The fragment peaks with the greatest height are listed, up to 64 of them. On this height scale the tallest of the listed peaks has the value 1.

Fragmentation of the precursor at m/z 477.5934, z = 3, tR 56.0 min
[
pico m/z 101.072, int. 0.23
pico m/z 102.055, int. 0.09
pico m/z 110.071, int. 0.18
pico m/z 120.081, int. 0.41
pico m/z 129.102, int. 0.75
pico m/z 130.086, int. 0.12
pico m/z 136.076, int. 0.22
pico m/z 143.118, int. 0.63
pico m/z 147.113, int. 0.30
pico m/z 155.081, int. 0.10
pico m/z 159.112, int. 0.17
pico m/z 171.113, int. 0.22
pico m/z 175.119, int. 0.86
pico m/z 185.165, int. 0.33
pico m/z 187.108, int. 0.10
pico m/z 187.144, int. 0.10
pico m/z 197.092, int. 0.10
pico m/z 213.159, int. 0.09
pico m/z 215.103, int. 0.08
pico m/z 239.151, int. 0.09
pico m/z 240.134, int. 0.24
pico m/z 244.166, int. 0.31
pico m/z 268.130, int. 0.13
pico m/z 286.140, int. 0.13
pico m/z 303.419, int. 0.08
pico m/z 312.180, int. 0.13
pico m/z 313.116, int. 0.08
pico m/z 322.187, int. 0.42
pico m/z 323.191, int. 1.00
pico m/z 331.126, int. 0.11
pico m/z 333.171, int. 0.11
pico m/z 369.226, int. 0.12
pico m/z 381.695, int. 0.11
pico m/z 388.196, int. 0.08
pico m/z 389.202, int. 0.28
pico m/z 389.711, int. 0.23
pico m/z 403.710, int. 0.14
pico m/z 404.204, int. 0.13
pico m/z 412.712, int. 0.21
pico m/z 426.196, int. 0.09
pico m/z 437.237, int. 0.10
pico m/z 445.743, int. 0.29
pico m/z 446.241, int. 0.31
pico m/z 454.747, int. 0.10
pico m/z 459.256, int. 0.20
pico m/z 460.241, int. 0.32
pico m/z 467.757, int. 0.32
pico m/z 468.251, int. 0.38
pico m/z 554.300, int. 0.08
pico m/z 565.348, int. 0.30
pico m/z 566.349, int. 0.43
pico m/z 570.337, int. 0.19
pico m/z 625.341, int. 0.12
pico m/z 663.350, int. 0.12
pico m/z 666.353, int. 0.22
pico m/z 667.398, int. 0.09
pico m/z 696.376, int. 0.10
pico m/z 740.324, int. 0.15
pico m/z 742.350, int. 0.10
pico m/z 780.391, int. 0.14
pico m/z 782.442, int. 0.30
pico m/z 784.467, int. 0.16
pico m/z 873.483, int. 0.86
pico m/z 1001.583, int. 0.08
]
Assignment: VSDQKPLGSWSVK - 90%
Modifications: none
Molecular formula: C64H103N17O20
Mass error: +1.3 ppm
Intensity explained: 20%
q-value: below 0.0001
Residues whose order the peaks leave open: D3-Q4, P6-L7, G8-V12
What each peak is:
[
pico m/z 101.072, int. 0.23 (imm Q)
pico m/z 102.055, int. 0.09 (?)
pico m/z 110.071, int. 0.18 (?)
pico m/z 120.081, int. 0.41 (?)
pico m/z 129.102, int. 0.75 (y_1-H2O)
pico m/z 130.086, int. 0.12 (y_1-NH3)
pico m/z 136.076, int. 0.22 (?)
pico m/z 143.118, int. 0.63 (?)
pico m/z 147.113, int. 0.30 (y_1)
pico m/z 155.081, int. 0.10 (?)
pico m/z 159.112, int. 0.17 (a_2)
pico m/z 171.113, int. 0.22 (?)
pico m/z 175.119, int. 0.86 (?)
pico m/z 185.165, int. 0.33 (?)
pico m/z 187.108, int. 0.10 (b_2)
pico m/z 187.144, int. 0.10 (?)
pico m/z 197.092, int. 0.10 (?)
pico m/z 213.159, int. 0.09 (?)
pico m/z 215.103, int. 0.08 (?)
pico m/z 239.151, int. 0.09 (?)
pico m/z 240.134, int. 0.24 (?)
pico m/z 244.166, int. 0.31 (?)
pico m/z 268.130, int. 0.13 (?)
pico m/z 286.140, int. 0.13 (?)
pico m/z 303.419, int. 0.08 (?)
pico m/z 312.180, int. 0.13 (?)
pico m/z 313.116, int. 0.08 (?)
pico m/z 322.187, int. 0.42 (?)
pico m/z 323.191, int. 1.00 (?)
pico m/z 331.126, int. 0.11 (?)
pico m/z 333.171, int. 0.11 (?)
pico m/z 369.226, int. 0.12 (?)
pico m/z 381.695, int. 0.11 (?)
pico m/z 388.196, int. 0.08 (?)
pico m/z 389.202, int. 0.28 (?)
pico m/z 389.711, int. 0.23 (?)
pico m/z 403.710, int. 0.14 (?)
pico m/z 404.204, int. 0.13 (?)
pico m/z 412.712, int. 0.21 (?)
pico m/z 426.196, int. 0.09 (?)
pico m/z 437.237, int. 0.10 (?)
pico m/z 445.743, int. 0.29 (?)
pico m/z 446.241, int. 0.31 (?)
pico m/z 454.747, int. 0.10 (?)
pico m/z 459.256, int. 0.20 (?)
pico m/z 460.241, int. 0.32 (?)
pico m/z 467.757, int. 0.32 (?)
pico m/z 468.251, int. 0.38 (?)
pico m/z 554.300, int. 0.08 (?)
pico m/z 565.348, int. 0.30 (?)
pico m/z 566.349, int. 0.43 (?)
pico m/z 570.337, int. 0.19 (?)
pico m/z 625.341, int. 0.12 (?)
pico m/z 663.350, int. 0.12 (y_6)
pico m/z 666.353, int. 0.22 (y_12 2+)
pico m/z 667.398, int. 0.09 (?)
pico m/z 696.376, int. 0.10 (?)
pico m/z 740.324, int. 0.15 (?)
pico m/z 742.350, int. 0.10 (?)
pico m/z 780.391, int. 0.14 (?)
pico m/z 782.442, int. 0.30 (?)
pico m/z 784.467, int. 0.16 (?)
pico m/z 873.483, int. 0.86 (y_8)
pico m/z 1001.583, int. 0.08 (y_9)
]

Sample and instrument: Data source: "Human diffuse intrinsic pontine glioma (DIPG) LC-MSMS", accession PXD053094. The biological source of the sample is Homo sapiens. Peptides were generated by digestion with trypsin. Instrument and fragmentation method: Q Exactive HF, HCD.